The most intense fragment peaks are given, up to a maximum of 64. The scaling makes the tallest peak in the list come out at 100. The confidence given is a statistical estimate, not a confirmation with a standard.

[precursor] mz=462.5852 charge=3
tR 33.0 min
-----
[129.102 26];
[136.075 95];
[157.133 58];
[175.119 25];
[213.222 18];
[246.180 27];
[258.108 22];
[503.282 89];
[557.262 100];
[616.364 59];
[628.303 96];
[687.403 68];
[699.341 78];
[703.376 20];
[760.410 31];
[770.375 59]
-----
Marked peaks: 129.10: y1-H2O | 246.18: y2 | 258.11: internal EQ | 503.28: y4 | 557.26: b5 | 616.36: y5 | 628.30: b6 | 687.40: y6 | 699.34: b7 | 770.38: b8
Ranking: {"ERAAEAAAIEQVK": "99%"}
Modifications: none; Intensity explained: 72%; Backbone bonds with an ion: 6 of 12; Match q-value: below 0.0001; Residues the ladder does not order: E1-E5, E10-Q11, V12-K13

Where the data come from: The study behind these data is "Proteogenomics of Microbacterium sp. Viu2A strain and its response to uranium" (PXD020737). The sample material stems from Microbacterium sp. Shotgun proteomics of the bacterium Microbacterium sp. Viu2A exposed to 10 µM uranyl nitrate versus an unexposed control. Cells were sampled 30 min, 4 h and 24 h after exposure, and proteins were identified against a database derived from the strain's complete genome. Experimental condition: strain: Viu2A. Digestion: trypsin. MS/MS acquired on Q Exactive HF.